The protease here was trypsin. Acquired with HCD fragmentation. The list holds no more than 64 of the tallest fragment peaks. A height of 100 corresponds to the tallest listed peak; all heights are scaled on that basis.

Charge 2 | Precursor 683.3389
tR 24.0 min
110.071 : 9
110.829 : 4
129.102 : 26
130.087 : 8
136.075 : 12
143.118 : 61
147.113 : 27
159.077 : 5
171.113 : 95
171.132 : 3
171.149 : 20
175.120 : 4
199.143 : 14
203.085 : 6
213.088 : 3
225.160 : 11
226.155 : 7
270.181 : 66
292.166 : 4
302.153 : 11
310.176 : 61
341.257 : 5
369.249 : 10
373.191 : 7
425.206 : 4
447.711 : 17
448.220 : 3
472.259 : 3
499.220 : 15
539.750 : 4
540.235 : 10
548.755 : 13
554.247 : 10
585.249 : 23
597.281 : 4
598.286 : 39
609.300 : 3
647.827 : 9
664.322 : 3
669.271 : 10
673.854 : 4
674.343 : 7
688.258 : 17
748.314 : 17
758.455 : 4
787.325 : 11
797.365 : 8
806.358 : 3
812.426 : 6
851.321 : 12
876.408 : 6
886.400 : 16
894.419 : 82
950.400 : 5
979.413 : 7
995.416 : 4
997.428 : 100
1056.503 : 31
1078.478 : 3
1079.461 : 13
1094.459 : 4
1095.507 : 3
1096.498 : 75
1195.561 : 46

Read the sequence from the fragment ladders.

Given a precursor m/z of 683.3389 and a charge of 2+, the neutral mass equals 1364.663 Da.

y ions, from the C-terminus, starting at water plus a proton (19.018):
y1 147.113: +128.095 = K
y2 310.176: +163.063 = Y
y3 425.206: +115.030 = D
y4 554.247: +129.041 = E
y5 669.271: +115.024 = D
y6 797.365: +128.094 = K
y7 894.419: +97.054 = P
y8 997.428: +103.009 = C
y9 1096.498: +99.070 = V
y10 1195.561: +99.063 = V
Last y ion to whole peptide (MH+): 170.11 = a gap that may be A + V, or G + L/I (this step gives no order)

b ions in order from the N-terminus, measured from a proton (1.007):
b2 171.113: +170.106 = a gap that may be A + V, or G + L/I (this step gives no order)
b3 270.181: +99.068 = V
b4 369.249: +99.068 = V
b5 472.259: +103.010 = C
b(n) 812.426: +340.167 = an unresolved gap
b(n) 1056.503: +244.077 = a gap that may be D + E, or M(+15.99) + P (this step gives no order)
Difference between MH+ less water and the last b ion: 291.16 = a gap that may be K + Y (this step gives no order)

Combined: {170.106}VVCPKDEDYK. These steps give only the mass of each gap.

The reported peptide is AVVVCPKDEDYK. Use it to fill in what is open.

AV accounts for the 170.106 gap (calc. 170.106).
Total: 1364.665 Da calculated, 1364.663 Da from the precursor.

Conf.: near certain, 99%
Explained peaks: y1 at 147.113, y2 at 310.176, y3 at 425.206, y4 at 554.247, y5 at 669.271, y6 at 797.365, y7 at 894.419, y7^2 at 447.711, y8 at 997.428, y8^2 at 499.220, y9 at 1096.498, y9^2 at 548.755, y10 at 1195.561, y10^2 at 598.286, y11^2 at 647.827, b2 at 171.113, b3 at 270.181, b4 at 369.249, b5 at 472.259, b8 at 812.426, b10 at 1056.503, y1-H2O at 129.102, y1-NH3 at 130.087, y2-H2O at 292.166, y7-H2O at 876.408, y8-H2O at 979.413, y9-H2O at 1078.478, y9-NH3 at 1079.461, y9-H2O^2 at 539.750, y9-NH3^2 at 540.235, a2 at 143.118, a4 at 341.257, internal VV-CO at 171.149, internal VV at 199.143, internal VC at 203.085, internal PK at 226.155, internal VVC at 302.153, internal PKDED at 585.249, internal PKDEDY at 748.314, immonium Y at 136.075